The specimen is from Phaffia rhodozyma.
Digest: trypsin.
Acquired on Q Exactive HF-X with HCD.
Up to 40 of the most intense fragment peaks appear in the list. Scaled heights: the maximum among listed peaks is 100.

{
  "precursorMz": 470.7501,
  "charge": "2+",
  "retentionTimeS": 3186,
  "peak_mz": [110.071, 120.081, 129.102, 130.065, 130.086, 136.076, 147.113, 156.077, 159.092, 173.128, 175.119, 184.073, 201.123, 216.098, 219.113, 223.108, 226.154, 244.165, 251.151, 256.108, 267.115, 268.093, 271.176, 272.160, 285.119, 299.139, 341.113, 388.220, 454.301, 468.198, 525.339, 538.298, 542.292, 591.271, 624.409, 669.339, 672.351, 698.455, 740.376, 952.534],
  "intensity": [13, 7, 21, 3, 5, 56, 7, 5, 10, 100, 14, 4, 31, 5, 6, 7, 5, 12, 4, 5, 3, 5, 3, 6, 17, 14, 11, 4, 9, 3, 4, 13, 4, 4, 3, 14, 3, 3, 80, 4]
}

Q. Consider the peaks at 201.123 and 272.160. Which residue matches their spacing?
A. A difference of 71.037 is observed; it matches alanine (A), residue mass 71.037.

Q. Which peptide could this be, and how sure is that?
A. TVAMSYLR
Conf.: 99%

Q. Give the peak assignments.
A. 175.12 y1 | 538.30 y4 | 669.34 y5 | 740.38 y6 | 201.12 b2 | 272.16 b3 | 271.18 y2-17 | 173.13 a2 | 244.17 a3 | 136.08 imm(Y)

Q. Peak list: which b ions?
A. b2 and b3.

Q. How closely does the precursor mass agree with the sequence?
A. The mass error is +0.9 ppm, as the calculated m/z is 470.7497.

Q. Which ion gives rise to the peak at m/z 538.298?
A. Peak m/z 538.298 -> y4: the last 4 residues (SYLR), charge 1+.